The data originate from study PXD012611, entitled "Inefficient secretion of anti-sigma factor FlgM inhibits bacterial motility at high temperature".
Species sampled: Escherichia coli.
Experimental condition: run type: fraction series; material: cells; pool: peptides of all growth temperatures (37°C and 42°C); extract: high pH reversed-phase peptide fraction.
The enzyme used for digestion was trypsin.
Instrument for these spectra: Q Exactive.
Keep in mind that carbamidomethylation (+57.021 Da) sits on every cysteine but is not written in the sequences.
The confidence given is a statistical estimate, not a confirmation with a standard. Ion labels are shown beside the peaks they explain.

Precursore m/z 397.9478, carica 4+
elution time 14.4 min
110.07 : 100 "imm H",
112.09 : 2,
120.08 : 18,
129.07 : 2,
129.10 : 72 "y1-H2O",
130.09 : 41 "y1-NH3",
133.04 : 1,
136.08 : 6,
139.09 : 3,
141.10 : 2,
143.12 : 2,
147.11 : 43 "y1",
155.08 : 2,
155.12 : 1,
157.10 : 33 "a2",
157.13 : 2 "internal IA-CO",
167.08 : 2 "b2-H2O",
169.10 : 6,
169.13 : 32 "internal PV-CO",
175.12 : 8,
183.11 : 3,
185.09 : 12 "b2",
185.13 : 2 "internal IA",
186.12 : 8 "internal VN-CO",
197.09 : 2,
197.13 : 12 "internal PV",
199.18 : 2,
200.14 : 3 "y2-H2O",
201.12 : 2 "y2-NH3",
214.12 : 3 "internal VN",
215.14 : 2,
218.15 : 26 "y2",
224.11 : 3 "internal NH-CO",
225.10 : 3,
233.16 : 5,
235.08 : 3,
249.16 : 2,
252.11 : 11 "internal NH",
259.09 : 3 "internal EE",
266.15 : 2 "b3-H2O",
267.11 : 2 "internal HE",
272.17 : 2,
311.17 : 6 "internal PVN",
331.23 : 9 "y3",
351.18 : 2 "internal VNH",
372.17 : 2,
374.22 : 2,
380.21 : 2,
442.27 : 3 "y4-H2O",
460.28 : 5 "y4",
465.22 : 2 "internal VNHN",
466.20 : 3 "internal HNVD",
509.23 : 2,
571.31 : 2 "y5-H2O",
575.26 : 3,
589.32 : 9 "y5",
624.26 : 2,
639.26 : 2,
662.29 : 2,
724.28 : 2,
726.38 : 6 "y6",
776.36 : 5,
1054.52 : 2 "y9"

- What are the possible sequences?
  SPVNHNVDHEEIAK, secure

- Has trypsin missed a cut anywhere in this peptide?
  No missed cleavages.

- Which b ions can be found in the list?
  b2.

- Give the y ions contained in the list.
  y1, y2, y3, y4, y5, y6 and y9.

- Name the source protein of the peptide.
  Ubiquinone biosynthesis O-methyltransferase (ubiG, Q8XE29), residues 6 to 19.